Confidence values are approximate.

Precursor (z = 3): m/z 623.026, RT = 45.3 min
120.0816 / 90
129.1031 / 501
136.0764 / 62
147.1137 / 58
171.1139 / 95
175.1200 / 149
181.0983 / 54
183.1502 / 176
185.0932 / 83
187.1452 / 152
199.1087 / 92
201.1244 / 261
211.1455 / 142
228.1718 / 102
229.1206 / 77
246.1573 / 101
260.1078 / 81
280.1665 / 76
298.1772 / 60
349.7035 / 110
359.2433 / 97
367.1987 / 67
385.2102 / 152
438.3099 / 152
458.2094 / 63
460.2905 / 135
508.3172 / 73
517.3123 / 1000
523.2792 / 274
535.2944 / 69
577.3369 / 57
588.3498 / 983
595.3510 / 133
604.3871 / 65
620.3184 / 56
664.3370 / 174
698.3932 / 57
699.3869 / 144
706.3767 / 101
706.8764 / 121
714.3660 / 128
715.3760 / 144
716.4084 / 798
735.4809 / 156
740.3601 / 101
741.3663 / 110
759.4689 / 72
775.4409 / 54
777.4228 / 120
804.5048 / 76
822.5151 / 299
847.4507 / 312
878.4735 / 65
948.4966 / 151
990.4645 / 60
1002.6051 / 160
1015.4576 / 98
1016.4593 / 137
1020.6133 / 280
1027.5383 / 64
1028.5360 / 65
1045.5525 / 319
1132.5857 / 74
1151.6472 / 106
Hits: {"KVPLPSLSPTMQAGTIAR": "99%"}
Mods: none
Share of listed intensity explained: 76%
Backbone bonds with an ion: 13 of 17
Protein: Dihydrolipoyllysine-residue acetyltransferase component of pyruvate dehydrogenase complex, mitochondrial (DLAT, P10515)
Location: 93-110
Order not shown by the fragments: K1-V2, P3-L4, P5-L7
Assigned peaks:
517.3123 → y5
588.3498 → y6
716.4084 → y7
1045.5525 → y10
847.4507 → y8
822.5151 → b8
1020.6133 → b10
523.2792 → y10++
201.1244 → int. SL
1002.6051 → b10-H2O
735.4809 → b7
385.2102 → int. PSLS
438.3099 → b4
948.4966 → y9
175.1200 → y1
699.3869 → y7-NH3
715.3760 → y14++
211.1455 → b2-NH3
460.2905 → y4
595.3510 → int. PLPSLS
706.8764 → y14-H2O++ isotope
349.7035 → y7-H2O++
1151.6472 → b11
228.1718 → b2
706.3767 → y14-H2O++
246.1573 → y2
359.2433 → y3
171.1139 → int. PT-CO
199.1087 → int. PT
185.0932 → int. PS
260.1078 → int. MQ
804.5048 → b8-H2O
280.1665 → int. LPS-H2O
1132.5857 → y11
508.3172 → int. PLPSL
604.3871 → b6-H2O
1028.5360 → y10-H2O isotope
1027.5383 → y10-H2O
458.2094 → int. PTMQ
298.1772 → int. LPS
698.3932 → y7-H2O
181.0983 → int. PT-H2O

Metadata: Organism(s): Homo sapiens. Frag. method: HCD.